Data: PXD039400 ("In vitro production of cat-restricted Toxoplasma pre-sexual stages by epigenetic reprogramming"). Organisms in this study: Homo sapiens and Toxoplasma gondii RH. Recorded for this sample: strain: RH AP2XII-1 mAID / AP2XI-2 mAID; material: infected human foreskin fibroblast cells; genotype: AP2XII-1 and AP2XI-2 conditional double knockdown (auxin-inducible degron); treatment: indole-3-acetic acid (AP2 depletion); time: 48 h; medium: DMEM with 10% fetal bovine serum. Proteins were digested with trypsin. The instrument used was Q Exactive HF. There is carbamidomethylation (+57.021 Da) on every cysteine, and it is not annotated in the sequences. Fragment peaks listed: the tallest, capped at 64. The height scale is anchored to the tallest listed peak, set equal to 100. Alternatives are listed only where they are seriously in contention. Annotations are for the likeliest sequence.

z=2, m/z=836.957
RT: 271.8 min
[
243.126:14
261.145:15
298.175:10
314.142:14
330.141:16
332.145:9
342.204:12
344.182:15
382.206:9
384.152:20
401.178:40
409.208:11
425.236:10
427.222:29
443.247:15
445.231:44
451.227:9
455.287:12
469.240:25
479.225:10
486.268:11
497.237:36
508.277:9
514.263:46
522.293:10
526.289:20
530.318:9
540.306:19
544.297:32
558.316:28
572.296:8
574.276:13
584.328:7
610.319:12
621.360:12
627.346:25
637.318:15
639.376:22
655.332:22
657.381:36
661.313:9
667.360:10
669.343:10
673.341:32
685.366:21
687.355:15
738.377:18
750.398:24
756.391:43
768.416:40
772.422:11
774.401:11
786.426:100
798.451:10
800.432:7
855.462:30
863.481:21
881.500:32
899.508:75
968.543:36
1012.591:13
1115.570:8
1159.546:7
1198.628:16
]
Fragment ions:
261.145  y2
574.276  y6
661.313  y7
774.401  y8
445.231  b4
558.316  b5
657.381  b6
786.426  b7
899.508  b8
1012.591  b9
756.391  y8-H2O
298.175  b3-H2O
427.222  b4-H2O
540.306  b5-H2O
639.376  b6-H2O
768.416  b7-H2O
881.500  b8-H2O
530.318  a5
330.141  int(SGAN)
332.145  int(TTE)
342.204  int(ELV)
344.182  int(TEL)
455.287  int(LVEI)
Ranking:
- ITTELVEIISGANALE, almost certain
Modified residues: none
Elemental formula: C73H125N17O27
Monoisotopic mass: 1671.8931 Da
Bond coverage: 8 of 15
Protein's organism: Toxoplasma gondii
Stretches of unproven order: I1-E4, G11-A14, L15-E16